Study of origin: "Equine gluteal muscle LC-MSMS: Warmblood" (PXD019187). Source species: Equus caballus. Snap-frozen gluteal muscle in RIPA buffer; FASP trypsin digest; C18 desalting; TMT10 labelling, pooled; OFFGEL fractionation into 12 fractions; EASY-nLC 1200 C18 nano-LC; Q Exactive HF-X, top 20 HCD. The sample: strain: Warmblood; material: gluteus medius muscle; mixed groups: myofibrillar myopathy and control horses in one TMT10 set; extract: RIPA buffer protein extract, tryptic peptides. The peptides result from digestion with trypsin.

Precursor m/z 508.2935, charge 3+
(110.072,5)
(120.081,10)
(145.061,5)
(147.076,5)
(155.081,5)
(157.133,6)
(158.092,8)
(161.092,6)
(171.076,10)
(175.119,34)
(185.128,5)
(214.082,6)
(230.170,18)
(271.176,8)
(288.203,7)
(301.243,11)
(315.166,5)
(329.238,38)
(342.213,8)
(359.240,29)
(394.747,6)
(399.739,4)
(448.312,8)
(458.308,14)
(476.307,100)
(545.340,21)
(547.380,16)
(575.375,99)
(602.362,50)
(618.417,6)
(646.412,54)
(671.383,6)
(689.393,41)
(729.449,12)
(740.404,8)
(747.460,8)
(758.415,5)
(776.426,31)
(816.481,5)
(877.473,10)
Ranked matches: {"[+229.1629]-VFVATSSGSVAIR": "99%"}
Modifications: a TMT 6/10/11-plex tag on the N-terminus
Chemical formula: C65[13C]4H116N17[15N]O20
Monoisotopic mass: 1521.8718 Da
Precursor mass error: -8.6 ppm
Cleavages seen: 12 of 12
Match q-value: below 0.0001
Observed mass: 1521.859 Da
Residues the ladder does not order: none
Annotation: 120.081 is imm(F), 145.061 is internal SG, 157.133 is internal AI-CO, 158.092 is y1-NH3, 175.119 is y1, 185.128 is internal AI, 230.170 is cleaved tag, 271.176 is y2-NH3, 288.203 is y2, 301.243 is a1, 315.166 is internal GSVA, 329.238 is b1, 342.213 is y3-NH3, 359.240 is y3, 448.312 is a2, 458.308 is y4, 476.307 is b2, 545.340 is y5, 547.380 is a3, 575.375 is b3, 602.362 is y6, 618.417 is a4, 646.412 is b4, 671.383 is y7-H2O, 689.393 is y7, 729.449 is b5-H2O, 747.460 is b5, 758.415 is y8-H2O, 776.426 is y8, 816.481 is b6-H2O, 877.473 is y9